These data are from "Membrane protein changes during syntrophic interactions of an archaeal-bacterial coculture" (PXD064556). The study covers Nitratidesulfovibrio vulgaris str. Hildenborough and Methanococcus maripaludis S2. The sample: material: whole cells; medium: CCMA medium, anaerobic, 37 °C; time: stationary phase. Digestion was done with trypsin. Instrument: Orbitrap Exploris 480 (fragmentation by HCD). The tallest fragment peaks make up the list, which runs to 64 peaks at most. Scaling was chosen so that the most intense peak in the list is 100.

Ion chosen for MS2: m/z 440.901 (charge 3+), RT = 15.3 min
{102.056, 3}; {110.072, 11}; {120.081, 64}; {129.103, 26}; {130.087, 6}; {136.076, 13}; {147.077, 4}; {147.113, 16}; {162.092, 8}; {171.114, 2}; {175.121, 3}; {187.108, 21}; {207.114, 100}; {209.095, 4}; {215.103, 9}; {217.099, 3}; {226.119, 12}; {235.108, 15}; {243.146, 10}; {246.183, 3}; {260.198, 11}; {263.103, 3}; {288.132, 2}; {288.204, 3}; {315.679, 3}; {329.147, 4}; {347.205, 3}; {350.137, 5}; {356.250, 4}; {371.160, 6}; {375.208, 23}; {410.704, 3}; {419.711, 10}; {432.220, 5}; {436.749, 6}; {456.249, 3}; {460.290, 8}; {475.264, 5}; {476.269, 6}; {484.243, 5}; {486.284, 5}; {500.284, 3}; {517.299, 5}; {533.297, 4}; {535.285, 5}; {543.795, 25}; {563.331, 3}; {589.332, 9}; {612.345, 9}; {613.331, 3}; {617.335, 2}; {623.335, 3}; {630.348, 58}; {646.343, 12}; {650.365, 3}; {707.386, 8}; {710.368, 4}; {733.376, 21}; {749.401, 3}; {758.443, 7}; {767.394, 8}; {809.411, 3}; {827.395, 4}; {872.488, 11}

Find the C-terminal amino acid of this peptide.
K, lysine.

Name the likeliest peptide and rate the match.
{"SFDVNKPGSEIK": "99%"}

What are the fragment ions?
102.056 Imm-E; 120.081 Imm-F; 129.103 y1-H2O+; 130.087 y1-NH3+; 147.113 y1+; 187.108 internal DV-CO; 207.114 a2+; 215.103 internal DV; 217.099 b2-H2O+; 235.108 b2+; 243.146 internal NK; 260.198 y2+; 263.103 internal FD; 315.679 y6++; 329.147 internal DVN; 350.137 b3+; 371.160 internal PGSE; 436.749 y8++; 476.269 y4+; 484.243 internal PGSEI; 486.284 y9++; 533.297 y5+; 535.285 y10-NH3++; 543.795 y10++; 612.345 y6-H2O+; 617.335 y11++; 630.348 y6+; 758.443 y7+; 872.488 y8+

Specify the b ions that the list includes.
b2 and b3.